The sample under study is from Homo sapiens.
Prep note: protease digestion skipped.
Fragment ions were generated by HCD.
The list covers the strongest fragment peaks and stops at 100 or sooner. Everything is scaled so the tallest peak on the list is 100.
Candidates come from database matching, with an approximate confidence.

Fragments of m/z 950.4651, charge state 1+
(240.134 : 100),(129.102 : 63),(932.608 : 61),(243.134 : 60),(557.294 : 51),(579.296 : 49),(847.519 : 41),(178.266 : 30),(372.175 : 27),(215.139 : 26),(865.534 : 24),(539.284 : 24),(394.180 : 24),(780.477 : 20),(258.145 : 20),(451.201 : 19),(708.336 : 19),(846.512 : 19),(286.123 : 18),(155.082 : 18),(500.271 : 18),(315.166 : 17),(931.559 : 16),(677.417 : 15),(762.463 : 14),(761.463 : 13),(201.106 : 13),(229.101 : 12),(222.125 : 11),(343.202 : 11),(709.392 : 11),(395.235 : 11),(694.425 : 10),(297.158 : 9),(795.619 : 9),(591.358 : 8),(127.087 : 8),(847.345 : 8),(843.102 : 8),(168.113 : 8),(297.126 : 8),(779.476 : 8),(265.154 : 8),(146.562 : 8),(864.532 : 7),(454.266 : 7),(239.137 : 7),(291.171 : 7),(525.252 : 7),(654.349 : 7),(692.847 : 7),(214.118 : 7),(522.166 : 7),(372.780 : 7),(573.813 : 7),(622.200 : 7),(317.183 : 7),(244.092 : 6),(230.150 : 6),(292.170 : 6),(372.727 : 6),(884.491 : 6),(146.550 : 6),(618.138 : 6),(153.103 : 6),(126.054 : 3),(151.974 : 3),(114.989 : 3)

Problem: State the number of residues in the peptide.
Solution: Residues: 8.

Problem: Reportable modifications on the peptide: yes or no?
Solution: No, none to report.

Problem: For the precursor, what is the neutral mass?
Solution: The expression (m/z − 1.00728) × 1 evaluates to 949.458 Da.

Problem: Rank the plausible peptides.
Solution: LEEKGPMF - almost certain

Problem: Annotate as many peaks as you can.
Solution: a2 (215.139), b2 (243.134), internal GPM (286.123), y2 (297.126), internal EKG-H2O (297.158), internal EKG (315.166), b3 (372.175), y3 (394.180), y4 (451.201), b4 (500.271), b5-H2O (539.284), b5 (557.294), y5 (579.296), b6 (654.349), y6 (708.336)

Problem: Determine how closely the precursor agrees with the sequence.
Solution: The deviation from the calculated m/z of 950.4652 is -0.1 ppm.